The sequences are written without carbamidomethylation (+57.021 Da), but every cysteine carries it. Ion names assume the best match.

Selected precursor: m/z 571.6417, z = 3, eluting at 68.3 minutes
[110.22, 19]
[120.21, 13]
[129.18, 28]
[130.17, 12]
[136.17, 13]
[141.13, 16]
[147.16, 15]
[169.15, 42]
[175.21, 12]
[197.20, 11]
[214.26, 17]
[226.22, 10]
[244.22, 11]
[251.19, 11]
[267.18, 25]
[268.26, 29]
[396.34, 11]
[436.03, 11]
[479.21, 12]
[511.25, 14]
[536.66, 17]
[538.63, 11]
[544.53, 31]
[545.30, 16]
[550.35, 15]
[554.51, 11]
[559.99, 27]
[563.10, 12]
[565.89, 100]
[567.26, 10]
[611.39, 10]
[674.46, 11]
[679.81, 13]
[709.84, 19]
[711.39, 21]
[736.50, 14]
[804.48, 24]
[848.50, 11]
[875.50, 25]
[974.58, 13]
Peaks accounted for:
* 147.16 = y1
* 511.25 = y4
* 711.39 = y6
* 848.50 = y7
* 611.39 = y10 2+
* 679.81 = y11 2+
* 736.50 = y12 2+
* 129.18 = y1-H2O
* 244.22 = y2-NH3
* 674.46 = b11-H2O 2+
* 214.26 = a2
* 565.89 = prec-H2O 3+
* 110.22 = immonium H
* 136.17 = immonium Y
What it could be:
- QLLHLM(ox)IHSLYSNK	0.99
Mods: oxidation on M6; Chemical formula: C77H125N21O21S; Calculated monoisotopic mass: 1711.9080 Da; Mass error: -2.7 ppm; Matched intensity: 40%; Measured neutral mass: 1711.903 Da; Order not fixed by the main ion series: Q1-L2, L5-I7, S9-L10, Y11-N13

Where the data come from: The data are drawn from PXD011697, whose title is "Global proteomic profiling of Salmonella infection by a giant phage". Organism(s): Salmonella phage SPN3US. Experimental condition: material: cells; medium: M9CA medium with glucose. The peptides result from digestion with trypsin. Instrument | Orbitrap Fusion Lumos. MS2 resolution: low (0.5 m/z tolerance).